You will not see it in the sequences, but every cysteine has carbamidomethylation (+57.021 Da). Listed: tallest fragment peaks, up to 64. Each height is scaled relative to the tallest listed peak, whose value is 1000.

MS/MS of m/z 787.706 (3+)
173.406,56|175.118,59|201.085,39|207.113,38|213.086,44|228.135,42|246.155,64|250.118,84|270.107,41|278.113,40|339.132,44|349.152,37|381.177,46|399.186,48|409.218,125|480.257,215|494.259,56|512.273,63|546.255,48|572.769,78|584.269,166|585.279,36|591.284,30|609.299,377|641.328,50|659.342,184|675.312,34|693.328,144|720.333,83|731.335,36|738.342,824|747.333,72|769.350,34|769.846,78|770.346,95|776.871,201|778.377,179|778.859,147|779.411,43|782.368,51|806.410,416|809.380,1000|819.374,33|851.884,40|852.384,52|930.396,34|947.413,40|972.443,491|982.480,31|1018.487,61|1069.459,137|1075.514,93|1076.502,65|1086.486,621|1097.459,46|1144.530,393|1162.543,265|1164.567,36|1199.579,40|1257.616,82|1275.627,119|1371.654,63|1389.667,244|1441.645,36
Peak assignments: 175.118 y1; 201.085 AE internal; 213.086 PD internal; 228.135 LN internal; 246.155 y2; 250.118 NY-CO internal; 270.107 PDG internal; 278.113 NY internal; 349.152 NYA internal; 399.186 PDSV internal; 409.218 y3; 480.257 y4; 494.259 b5-H2O; 512.273 b5; 546.255 PDSVF internal; 584.269 PDGSLN internal; 591.284 y5-H2O; 609.299 y5; 641.328 b6-H2O; 659.342 b6; 693.328 PDSVFF internal; 720.333 y6-H2O; 738.342 y6; 769.350 y14-H2O²⁺; 769.846 y14-NH3²⁺; 770.346 y14-NH3²⁺ iso1; 806.410 b7; 809.380 y7; 851.884 y15²⁺; 852.384 y15²⁺ iso1; 972.443 y8; 1018.487 b9; 1069.459 y9-NH3; 1075.514 b10; 1086.486 y9; 1144.530 b11-H2O; 1162.543 b11; 1199.579 y10; 1257.616 b12-H2O; 1275.627 b12; 1371.654 b13-H2O; 1389.667 b13
Suggested sequence: LPDSVFFPDGSLNYAEEAYAR 0.99
Modified residues: none | Calculated mass: 2360.0961 Da | Explained intensity: 84% | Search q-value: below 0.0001 | Protein match: Acetyl-coenzyme A synthetase (acsA3, A0A0D8FSF9) | Residues: 75-95 | Organism: Ferrimicrobium acidiphilum | Residues the ladder does not order: L1-V5, P8-D9

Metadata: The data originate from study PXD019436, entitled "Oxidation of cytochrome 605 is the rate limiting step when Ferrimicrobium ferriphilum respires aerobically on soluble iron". Material from Ferrimicrobium acidiphilum DSM 19497 was analysed. The sample: strain: DSM 19497; material: cells. Digested with trypsin. Run on Orbitrap Fusion, fragmented with HCD.